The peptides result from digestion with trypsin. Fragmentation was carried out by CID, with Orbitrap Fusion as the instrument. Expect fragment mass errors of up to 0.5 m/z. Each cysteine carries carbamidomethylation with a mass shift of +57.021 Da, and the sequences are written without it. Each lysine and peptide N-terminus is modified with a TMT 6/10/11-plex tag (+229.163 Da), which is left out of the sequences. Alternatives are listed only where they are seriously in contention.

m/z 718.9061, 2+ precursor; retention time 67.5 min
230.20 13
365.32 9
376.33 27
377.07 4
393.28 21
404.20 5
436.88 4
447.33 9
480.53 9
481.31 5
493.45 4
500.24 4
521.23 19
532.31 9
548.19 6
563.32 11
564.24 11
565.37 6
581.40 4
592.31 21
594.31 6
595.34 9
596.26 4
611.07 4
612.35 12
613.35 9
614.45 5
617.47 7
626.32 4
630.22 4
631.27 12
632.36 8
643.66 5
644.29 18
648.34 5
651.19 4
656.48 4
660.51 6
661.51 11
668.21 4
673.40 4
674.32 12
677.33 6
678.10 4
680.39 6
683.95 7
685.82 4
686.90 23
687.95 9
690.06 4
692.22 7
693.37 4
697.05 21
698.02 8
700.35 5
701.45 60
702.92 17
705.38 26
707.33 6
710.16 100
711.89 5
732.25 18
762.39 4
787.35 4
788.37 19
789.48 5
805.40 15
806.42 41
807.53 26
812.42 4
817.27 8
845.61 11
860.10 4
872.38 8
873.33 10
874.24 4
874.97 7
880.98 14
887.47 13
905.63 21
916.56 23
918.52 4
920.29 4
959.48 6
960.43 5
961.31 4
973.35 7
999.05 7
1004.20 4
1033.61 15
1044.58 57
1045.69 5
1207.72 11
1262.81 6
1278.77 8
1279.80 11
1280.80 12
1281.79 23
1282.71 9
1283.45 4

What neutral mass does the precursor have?
Applying (m/z − 1.00728) × 2 yields 1435.798 Da.

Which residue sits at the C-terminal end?
Arginine, i.e. R.

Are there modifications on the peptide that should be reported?
No reportable modification.

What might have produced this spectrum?
YQALTVQQTR 99%

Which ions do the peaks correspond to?
a1: 365.32
b1: 393.28
y3: 404.20
b2: 521.23
y4: 532.31
a3: 564.24
b3: 592.31
y5: 631.27
a4: 677.33
b4: 705.38
prec-H2O++: 710.16
y6: 732.25
b5-H2O: 788.37
b5: 806.42
b5 iso1: 807.53
y7: 845.61
b6-H2O: 887.47
b6: 905.63
y8: 916.56
b7: 1033.61
y9: 1044.58
y9 iso1: 1045.69
b9: 1262.81

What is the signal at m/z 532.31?
m/z 532.31 is identified as y4, representing the last 4 residues (QQTR), charge 1+.